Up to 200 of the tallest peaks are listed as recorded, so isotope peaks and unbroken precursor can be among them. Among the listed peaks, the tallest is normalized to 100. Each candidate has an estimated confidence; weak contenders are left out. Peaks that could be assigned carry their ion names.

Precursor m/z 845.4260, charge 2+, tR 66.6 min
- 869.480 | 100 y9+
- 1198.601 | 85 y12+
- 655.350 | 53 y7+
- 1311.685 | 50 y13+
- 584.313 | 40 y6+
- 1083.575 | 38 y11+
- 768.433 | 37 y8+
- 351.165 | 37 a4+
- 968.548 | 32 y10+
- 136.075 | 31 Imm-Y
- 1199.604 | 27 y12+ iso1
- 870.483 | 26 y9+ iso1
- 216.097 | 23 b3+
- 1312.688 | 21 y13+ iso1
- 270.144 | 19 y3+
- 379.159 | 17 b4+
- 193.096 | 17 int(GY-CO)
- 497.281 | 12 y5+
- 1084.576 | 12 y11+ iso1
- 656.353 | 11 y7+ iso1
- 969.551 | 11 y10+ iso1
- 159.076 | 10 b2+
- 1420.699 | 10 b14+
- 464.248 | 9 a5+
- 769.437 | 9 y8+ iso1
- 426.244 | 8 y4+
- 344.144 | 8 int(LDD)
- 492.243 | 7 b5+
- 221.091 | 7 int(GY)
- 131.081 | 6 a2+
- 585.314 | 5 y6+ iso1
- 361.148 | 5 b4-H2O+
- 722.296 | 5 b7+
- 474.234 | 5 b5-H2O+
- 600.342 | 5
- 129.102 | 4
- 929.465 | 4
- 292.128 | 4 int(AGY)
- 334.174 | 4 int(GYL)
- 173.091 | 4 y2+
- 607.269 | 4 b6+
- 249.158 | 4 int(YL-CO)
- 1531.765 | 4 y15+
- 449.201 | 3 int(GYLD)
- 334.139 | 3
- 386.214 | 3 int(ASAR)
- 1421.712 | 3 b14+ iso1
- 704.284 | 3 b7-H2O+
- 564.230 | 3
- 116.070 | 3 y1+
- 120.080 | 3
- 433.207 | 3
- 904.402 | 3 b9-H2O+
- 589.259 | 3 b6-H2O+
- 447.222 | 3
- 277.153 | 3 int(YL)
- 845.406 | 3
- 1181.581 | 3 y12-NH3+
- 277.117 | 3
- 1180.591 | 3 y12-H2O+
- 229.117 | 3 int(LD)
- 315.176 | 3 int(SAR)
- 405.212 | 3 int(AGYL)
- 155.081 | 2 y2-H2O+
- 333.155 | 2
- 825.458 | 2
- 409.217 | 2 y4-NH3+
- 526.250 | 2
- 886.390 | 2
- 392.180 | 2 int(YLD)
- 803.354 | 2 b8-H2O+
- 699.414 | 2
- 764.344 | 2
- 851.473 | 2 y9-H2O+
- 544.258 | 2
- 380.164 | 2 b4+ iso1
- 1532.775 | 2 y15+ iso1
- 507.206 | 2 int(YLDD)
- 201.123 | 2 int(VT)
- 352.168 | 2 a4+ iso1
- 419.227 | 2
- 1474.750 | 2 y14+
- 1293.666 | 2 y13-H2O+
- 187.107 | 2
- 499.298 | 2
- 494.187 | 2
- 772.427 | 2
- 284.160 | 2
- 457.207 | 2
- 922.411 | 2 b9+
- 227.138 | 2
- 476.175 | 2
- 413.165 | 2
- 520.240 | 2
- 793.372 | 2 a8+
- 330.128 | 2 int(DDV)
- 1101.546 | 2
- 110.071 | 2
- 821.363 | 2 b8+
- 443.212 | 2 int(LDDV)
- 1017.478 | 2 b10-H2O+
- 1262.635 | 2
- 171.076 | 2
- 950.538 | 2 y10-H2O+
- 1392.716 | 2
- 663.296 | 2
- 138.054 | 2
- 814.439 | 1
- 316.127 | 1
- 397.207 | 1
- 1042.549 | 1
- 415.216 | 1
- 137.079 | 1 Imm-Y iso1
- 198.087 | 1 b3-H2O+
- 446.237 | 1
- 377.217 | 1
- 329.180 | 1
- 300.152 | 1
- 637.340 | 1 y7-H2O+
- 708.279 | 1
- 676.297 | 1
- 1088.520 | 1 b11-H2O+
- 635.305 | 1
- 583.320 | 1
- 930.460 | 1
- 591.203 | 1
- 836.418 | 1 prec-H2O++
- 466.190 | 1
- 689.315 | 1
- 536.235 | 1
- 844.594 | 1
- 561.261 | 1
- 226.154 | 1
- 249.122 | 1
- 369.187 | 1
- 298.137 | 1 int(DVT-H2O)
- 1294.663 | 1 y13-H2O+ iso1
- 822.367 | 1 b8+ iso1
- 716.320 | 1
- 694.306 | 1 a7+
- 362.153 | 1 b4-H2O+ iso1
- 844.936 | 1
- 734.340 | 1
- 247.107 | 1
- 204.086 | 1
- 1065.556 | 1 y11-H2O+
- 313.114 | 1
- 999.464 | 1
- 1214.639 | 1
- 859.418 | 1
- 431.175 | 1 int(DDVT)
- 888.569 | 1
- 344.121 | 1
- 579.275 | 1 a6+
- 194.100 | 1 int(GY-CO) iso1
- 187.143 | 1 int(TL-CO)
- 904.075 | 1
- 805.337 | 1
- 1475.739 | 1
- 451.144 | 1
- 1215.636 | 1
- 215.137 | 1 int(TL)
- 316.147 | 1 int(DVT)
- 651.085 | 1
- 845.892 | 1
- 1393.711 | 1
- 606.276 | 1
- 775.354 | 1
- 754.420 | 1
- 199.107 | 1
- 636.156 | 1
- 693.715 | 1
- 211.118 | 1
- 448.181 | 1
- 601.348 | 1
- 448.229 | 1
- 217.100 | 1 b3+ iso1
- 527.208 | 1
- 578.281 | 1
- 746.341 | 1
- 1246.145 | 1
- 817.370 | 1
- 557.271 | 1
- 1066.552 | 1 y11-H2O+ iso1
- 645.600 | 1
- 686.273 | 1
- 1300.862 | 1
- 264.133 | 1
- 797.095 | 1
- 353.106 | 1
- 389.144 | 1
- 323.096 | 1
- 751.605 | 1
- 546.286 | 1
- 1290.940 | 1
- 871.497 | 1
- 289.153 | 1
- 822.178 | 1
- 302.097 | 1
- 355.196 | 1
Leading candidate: SAGYLDDVTLASARPGP
Match probability: 0.99
Modifications: none | Precursor error: +0.3 ppm | Backbone bonds with an ion: 15 of 16 | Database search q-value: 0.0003 | Species: Homo sapiens | Residues whose order the peaks leave open: S1-A2

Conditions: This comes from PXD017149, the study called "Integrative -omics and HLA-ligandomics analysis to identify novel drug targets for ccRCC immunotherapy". The sample originates from Homo sapiens. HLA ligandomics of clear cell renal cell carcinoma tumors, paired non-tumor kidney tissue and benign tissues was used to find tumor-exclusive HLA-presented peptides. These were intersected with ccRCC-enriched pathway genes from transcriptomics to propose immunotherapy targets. Sample conditions: material: tumor tissue; clinical group: clear cell renal cell carcinoma; extract: HLA class II peptides (Tü39 and L243 immunoprecipitation). Enzyme: none (no digestion step). Instrument used: LTQ Orbitrap. Fragmentation used: HCD.